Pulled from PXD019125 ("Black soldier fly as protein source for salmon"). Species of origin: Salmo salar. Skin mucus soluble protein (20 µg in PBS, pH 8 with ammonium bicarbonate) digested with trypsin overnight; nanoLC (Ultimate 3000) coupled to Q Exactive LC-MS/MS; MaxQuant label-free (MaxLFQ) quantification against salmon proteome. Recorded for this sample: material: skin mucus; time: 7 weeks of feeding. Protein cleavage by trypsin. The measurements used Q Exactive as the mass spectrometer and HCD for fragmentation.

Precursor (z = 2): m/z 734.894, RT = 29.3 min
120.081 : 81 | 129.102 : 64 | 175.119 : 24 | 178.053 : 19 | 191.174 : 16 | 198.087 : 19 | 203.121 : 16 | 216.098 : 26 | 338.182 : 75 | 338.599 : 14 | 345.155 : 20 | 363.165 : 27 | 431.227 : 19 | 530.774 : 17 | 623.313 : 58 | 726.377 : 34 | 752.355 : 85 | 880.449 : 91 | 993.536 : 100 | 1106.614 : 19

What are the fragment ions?
175.12  y1
338.18  y2
623.31  y5
752.36  y6
880.45  y7
993.54  y8
1106.61  y9
216.10  b2
363.17  b3
198.09  b2-H2O
345.16  b3-H2O
726.38  precursor-NH3 2+
120.08  imm F

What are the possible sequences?
QSFILKEGVEYR
Posterior probability: 0.99

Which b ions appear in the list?
b2 and b3.

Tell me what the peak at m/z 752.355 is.
m/z 752.355 is assigned as y6, that is, the last 6 residues (EGVEYR), charge 1+.

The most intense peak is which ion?
The identity of the m/z 993.536 peak is y8: the last 8 residues (LKEGVEYR), charge 1+.